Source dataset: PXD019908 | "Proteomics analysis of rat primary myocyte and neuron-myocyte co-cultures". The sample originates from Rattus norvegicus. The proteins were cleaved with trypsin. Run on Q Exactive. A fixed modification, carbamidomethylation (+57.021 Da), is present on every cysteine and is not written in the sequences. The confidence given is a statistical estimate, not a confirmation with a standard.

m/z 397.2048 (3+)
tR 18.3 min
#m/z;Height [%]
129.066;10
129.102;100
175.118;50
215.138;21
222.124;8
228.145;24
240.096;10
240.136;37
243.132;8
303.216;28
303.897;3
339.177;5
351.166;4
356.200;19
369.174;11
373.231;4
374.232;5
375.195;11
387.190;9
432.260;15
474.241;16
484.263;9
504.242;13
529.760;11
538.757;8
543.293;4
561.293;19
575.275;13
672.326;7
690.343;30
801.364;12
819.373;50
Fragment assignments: y1 175.118 | a2 215.138 | b2 243.132 | y2 303.216 | y3 432.260 | y7^2 474.241 | y8-18^2 529.760 | y8^2 538.757 | y4-18 543.293 | y4 561.293 | y5-18 672.326 | y5 690.343 | y6-18 801.364 | y6 819.373
Candidate: IEKEEEEKR (0.99)
PTMs: none
Formula: C49H84N14O20
Calculated monoisotopic mass: 1188.5986 Da
Precursor error: -5.1 ppm
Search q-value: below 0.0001
From protein: Golgi resident protein GCP60 (Acbd3, Q7TNY6)
Residues: 178-186
Taxon: Rattus norvegicus
Measured neutral mass: 1188.593 Da
Order not fixed by the main ion series: none